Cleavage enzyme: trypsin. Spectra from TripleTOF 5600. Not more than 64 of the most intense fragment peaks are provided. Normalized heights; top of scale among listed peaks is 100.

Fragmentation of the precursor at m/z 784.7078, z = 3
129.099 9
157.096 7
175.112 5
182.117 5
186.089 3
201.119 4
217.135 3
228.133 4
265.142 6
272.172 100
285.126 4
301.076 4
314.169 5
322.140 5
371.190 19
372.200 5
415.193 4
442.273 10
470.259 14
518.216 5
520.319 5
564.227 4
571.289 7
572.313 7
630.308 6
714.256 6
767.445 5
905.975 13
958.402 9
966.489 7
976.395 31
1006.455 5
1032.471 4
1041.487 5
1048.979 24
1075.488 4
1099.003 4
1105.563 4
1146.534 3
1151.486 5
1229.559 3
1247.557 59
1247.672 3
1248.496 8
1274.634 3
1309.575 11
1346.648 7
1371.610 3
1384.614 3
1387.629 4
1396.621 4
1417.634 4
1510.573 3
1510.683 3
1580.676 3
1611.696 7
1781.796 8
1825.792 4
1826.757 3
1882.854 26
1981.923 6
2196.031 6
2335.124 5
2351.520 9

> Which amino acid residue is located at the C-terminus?
R, arginine.

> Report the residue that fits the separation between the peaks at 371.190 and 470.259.
With a residue mass of 99.068, valine (V) matches the gap of 99.069.

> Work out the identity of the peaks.
ion	m/z
y2 +PR	272.172
y5 +DKD	630.308
y10	1247.557
y11 +V	1346.648
y12 +A	1417.634
y15 +NSY	1781.796
y16 +T	1882.854
y17 +V	1981.923
y18^2+ +D	1048.979
y19 +V	2196.031
b2 +GV	157.096
b4 +VD	371.190
b5 +V	470.259
b11	1105.563
y10-18	1229.559
b19-17^2+	1032.471
internal VVD	314.169
internal SYA	322.140

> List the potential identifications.
GVVDVTNSYAVPFEEDDKDPR
Match confidence: 99%

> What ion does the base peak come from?
The signal at m/z 272.172 is annotated y2: the last 2 residues (PR), charge 1+.

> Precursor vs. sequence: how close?
The calculated m/z equals 784.7045; accordingly, the error equals +4.2 ppm.

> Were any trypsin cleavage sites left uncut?
The number of missed sites is 1: after K18.